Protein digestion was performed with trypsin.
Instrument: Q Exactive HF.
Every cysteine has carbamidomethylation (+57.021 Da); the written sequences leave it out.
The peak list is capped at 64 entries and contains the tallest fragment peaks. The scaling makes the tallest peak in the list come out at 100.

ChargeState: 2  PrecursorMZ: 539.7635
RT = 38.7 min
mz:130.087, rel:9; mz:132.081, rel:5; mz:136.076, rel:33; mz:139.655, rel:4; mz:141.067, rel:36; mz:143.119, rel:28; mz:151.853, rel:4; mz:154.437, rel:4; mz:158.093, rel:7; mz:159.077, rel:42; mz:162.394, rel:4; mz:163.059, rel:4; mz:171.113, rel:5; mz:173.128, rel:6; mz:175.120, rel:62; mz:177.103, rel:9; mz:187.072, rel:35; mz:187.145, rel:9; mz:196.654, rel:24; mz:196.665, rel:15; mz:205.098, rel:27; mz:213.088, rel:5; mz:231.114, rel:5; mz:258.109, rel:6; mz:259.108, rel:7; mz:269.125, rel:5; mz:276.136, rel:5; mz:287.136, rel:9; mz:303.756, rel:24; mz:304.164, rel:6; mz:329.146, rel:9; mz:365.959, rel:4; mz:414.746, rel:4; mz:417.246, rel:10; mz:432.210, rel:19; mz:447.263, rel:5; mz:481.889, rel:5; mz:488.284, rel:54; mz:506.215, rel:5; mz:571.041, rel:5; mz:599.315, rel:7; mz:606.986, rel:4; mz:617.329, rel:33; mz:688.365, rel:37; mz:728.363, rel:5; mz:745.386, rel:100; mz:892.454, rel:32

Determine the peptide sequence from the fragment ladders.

Precursor m/z 539.7635 at 2+ works out to 1077.512 Da neutral mass.

y series, read from the C-terminus, starting from water plus a proton (19.018):
y1 175.120: +156.102 = R
y2 304.164: +129.044 = E
y3 417.246: +113.082 = L/I
y4 488.284: +71.038 = A
y5 617.329: +129.045 = E
y6 688.365: +71.036 = A
y7 745.386: +57.021 = G
y8 892.454: +147.068 = F
Remainder from the last y ion to MH+: 186.07 = maybe W, or A + D, or E + G; order not shown

These steps get as far as [186.07]FGAEALER, leaving the gaps open. Mass does not tell L from I, so L stands for either.

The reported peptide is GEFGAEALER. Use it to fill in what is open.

186.07 Da is GE, whose residues add up to 186.064.
Its calculated mass is 1077.509 Da, and the precursor gives 1077.512.

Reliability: 99%
What each peak is:
175.120	y1+
304.164	y2+
417.246	y3+
488.284	y4+
617.329	y5+
688.365	y6+
745.386	y7+
892.454	y8+
187.072	b2+
158.093	y1-NH3+
287.136	y2-NH3+
599.315	y5-H2O+
728.363	y7-NH3+
159.077	a2+
177.103	internal FG-CO
205.098	internal FG
258.109	internal GAE
276.136	internal FGA
329.146	internal GAEA